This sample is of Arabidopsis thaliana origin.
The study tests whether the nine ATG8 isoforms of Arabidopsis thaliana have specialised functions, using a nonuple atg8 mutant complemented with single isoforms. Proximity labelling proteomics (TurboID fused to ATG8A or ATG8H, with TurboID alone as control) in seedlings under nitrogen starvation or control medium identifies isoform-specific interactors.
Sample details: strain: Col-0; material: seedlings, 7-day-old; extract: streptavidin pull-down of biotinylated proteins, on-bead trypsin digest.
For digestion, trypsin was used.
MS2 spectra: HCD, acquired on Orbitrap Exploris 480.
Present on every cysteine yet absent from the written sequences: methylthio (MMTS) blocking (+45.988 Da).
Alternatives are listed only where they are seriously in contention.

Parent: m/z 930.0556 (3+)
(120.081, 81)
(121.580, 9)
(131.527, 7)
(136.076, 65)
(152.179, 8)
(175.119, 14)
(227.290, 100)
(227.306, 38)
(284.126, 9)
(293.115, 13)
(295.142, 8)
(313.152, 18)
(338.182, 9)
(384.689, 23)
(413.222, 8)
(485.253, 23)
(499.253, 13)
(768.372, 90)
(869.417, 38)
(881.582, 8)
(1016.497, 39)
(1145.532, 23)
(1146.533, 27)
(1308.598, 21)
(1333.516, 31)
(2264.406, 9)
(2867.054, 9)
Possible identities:
- PSQVSSADDESDDFYEFTPADFYR, probability 90%
Explained intensity: 74% | Bonds covered: 11 of 23 | Measured neutral mass: 2787.145 Da
Peak assignments:
768.37 → y_6
120.08 → immonium F
136.08 → immonium Y
1016.50 → y_8
869.42 → y_7
1333.52 → b_13
1146.53 → y_9 iso1
485.25 → y_3
384.69 → y_6++
1145.53 → y_9
1308.60 → y_10
313.15 → b_3
175.12 → y_1
499.25 → b_5
293.12 → int. YE
284.13 → int. PAD
338.18 → y_2
295.14 → b_3-H2O